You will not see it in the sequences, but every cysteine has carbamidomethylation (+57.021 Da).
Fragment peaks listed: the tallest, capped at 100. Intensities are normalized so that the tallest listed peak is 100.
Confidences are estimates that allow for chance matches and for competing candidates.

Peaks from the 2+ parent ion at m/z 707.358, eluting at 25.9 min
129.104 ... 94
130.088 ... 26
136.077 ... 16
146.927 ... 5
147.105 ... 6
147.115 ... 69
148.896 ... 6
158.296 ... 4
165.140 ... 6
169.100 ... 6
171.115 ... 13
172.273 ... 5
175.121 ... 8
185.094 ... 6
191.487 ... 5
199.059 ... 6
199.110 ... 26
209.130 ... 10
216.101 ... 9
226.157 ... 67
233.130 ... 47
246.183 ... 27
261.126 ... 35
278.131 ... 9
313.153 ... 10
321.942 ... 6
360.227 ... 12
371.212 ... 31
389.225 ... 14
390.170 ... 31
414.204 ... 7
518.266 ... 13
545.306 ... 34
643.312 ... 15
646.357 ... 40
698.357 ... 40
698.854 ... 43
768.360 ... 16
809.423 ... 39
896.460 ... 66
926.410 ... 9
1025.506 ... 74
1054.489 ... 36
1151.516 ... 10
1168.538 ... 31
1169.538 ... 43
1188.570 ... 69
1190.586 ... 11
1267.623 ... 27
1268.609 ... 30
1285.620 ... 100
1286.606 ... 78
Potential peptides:
#1 KPYESYTGQNVK, 99%
Modifications: none; Protein match: Vacuolar protein sorting-associated protein 26B (VPS26B, Q4G0F5); Position in protein: 114-125; Organism: Homo sapiens; Neutral mass: 1412.701 Da
Peaks accounted for:
129.104	y1-H2O
130.088	y1-NH3
136.077	immonium Y
147.115	y1
209.130	b2-NH3
226.157	b2
233.130	int. PY-CO
246.183	y2
261.126	int. PY
360.227	y3
371.212	b3-H2O
389.225	b3
390.170	int. PYE
518.266	b4
545.306	y5
643.312	y11(2+)
646.357	y6
698.357	p-H2O(2+)
698.854	p-NH3(2+)
768.360	b6
809.423	y7
896.460	y8
1025.506	y9
1054.489	b9
1151.516	b10-NH3
1168.538	b10
1169.538	b10+i
1188.570	y10
1267.623	b11
1285.620	y11

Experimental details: The sample is from Homo sapiens. Precursor fragmentation: HCD.